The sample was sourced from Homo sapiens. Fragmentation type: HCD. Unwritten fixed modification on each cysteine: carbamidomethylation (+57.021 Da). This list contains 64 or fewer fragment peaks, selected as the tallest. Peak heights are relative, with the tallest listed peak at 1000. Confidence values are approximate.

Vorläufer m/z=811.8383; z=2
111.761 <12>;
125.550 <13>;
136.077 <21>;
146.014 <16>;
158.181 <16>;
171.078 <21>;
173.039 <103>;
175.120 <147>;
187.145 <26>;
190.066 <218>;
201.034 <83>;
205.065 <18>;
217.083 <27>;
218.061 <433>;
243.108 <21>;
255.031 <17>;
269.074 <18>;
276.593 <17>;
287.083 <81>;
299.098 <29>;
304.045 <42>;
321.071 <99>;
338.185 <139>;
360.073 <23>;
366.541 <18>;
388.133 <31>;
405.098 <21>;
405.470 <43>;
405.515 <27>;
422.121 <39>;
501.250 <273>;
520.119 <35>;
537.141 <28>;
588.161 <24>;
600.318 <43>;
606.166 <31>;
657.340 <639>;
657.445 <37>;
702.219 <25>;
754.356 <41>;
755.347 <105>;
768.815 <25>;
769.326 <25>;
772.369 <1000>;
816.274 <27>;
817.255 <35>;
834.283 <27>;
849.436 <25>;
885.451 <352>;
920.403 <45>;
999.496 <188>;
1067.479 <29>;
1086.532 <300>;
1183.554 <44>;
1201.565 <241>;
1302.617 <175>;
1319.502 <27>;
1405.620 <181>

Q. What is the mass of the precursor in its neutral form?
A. 1621.662 Da, where the mass equals 2 times (m/z − 1.00728).

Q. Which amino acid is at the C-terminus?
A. That is arginine (R).

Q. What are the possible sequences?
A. CCTDSNLN(deam)GVYYR
How sure: near certain, 99%
Alternative assignments: none in contention

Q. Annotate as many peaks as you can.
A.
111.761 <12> ?;
125.550 <13> ?;
136.077 <21> immonium Y;
146.014 <16> ?;
158.181 <16> ?;
171.078 <21> ?;
173.039 <103> ?;
175.120 <147> y1;
187.145 <26> ?;
190.066 <218> ?;
201.034 <83> ?;
205.065 <18> ?;
217.083 <27> int(TD);
218.061 <433> ?;
243.108 <21> ?;
255.031 <17> ?;
269.074 <18> ?;
276.593 <17> ?;
287.083 <81> ?;
299.098 <29> ?;
304.045 <42> ?;
321.071 <99> b2;
338.185 <139> y2;
360.073 <23> ?;
366.541 <18> ?;
388.133 <31> ?;
405.098 <21> ?;
405.470 <43> ?;
405.515 <27> ?;
422.121 <39> b3;
501.250 <273> y3;
520.119 <35> ?;
537.141 <28> ?;
588.161 <24> ?;
600.318 <43> y4;
606.166 <31> b5-H2O;
657.340 <639> y5;
657.445 <37> ?;
702.219 <25> ?;
754.356 <41> ?;
755.347 <105> y6-NH3;
768.815 <25> ?;
769.326 <25> ?;
772.369 <1000> y6;
816.274 <27> ?;
817.255 <35> ?;
834.283 <27> b7-NH3;
849.436 <25> ?;
885.451 <352> y7;
920.403 <45> ?;
999.496 <188> y8;
1067.479 <29> ?;
1086.532 <300> y9;
1183.554 <44> y10-H2O;
1201.565 <241> y10;
1302.617 <175> y11;
1319.502 <27> ?;
1405.620 <181> ?

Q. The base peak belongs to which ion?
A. What appears at m/z 772.369 is y6, namely the last 6 residues (NGVYYR), charge 1+.

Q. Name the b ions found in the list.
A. b2 and b3.